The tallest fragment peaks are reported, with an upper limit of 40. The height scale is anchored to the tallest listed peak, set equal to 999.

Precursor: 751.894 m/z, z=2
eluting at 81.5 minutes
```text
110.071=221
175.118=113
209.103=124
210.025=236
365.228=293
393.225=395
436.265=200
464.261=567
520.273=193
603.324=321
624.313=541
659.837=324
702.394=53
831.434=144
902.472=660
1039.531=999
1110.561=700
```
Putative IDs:
#1 ALAHAHAEVPMLSR, 99%
PTMs: none | Molecular formula: C65H107N21O18S | Calculated mass: 1501.7824 Da | Bond coverage: 9 of 13 | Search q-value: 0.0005 | Species: Pseudomonas putida | Precursor neutral mass: 1501.773 Da | Order taken from the database: A1-L2, P10-S13
Identified fragments:
y9	1039.53
y10	1110.56
y8	902.47
b5	464.26
y11++	624.31
b4	393.23
y12++	659.84
y5	603.32
a4	365.23
imm H	110.07
a5	436.27
y9++	520.27
y7	831.43
AH internal	209.10
y1	175.12
y6	702.39

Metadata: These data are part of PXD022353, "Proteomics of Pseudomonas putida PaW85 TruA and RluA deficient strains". The sample comes from Pseudomonas putida KT2440. Recorded for this sample: strain: PaW85 (KT2440 isogenic); material: whole cells; genotype: rluA deletion; medium: M9 glucose + casamino acids; time: mid-log phase. The sample was digested using trypsin. The peptides were measured on LTQ Orbitrap XL.